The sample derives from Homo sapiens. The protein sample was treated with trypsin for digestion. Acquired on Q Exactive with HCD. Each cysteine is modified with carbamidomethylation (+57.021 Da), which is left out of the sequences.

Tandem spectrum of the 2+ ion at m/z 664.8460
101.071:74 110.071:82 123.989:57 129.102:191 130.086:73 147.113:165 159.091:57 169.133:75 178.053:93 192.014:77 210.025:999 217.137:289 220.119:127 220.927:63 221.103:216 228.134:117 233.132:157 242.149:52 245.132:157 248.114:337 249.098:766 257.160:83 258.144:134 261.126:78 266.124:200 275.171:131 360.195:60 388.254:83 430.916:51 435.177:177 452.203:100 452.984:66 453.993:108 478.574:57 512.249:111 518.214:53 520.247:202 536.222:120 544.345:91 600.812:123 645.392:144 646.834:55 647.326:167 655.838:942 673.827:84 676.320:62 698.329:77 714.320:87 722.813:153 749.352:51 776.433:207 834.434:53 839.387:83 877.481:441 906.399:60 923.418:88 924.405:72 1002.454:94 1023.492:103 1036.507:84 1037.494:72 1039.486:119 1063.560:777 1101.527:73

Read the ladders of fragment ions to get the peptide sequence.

Precursor record: m/z 664.8460 | charge 2+ | neutral mass 1327.677 Da.

y ions read from the C-terminal end; the starting point is water plus a proton (19.018):
y1 147.113: +128.095 = K
y2 275.171: +128.058 = Q
y3 388.254: +113.083 = L/I
y? 544.345: +156.091 = a gap that may be R, or G + V (this step gives no order)
y? 645.392: +101.047 = T
y? 776.433: +131.041 = M
y? 877.481: +101.048 = T
y? 1063.560: +186.079 = W
Taking the last y ion from MH+ leaves 265.12 = a gap that may be H + Q (this step gives no order)

b series, read from the N-terminus, starting from a proton (1.007):
b2 266.124: +265.117 = a gap that may be H + Q (this step gives no order)
b3 452.203: +186.079 = W

Combined: <gap 265.117>WTMT<gap 156.091>LQK. These steps give only the mass of each gap. Each L may be isoleucine.

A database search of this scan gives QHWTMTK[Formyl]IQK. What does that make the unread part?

QH weighs 265.117, for the gap of 265.117.
K[Formyl] weighs 156.090, for the gap of 156.091.
Its calculated mass is 1327.671 Da, and the precursor gives 1327.677.

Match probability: 85%
Other possibilities: QHWTMT[Formyl]KIQK (5%)
Peak assignments (first sequence): {"101.071": "a(1)", "110.071": "imm. H", "129.102": "y(1)-H2O", "130.086": "y(1)-NH3", "147.113": "y(1)", "159.091": "imm. W", "242.149": "internal IQ", "248.114": "b(2)-H2O", "249.098": "b(2)-NH3", "257.160": "y(2)-H2O", "258.144": "y(2)-NH3", "266.124": "b(2)", "275.171": "y(2)", "388.254": "y(3)", "435.177": "b(3)-NH3", "452.203": "b(3)", "536.222": "b(4)-NH3", "544.345": "y(4)", "600.812": "y(9)^2", "645.392": "y(5)", "655.838": "parent-H2O^2", "776.433": "y(6)", "877.481": "y(7)", "923.418": "b(7)-H2O", "924.405": "b(7)-NH3", "1036.507": "b(8)-H2O", "1037.494": "b(8)-NH3", "1063.560": "y(8)"}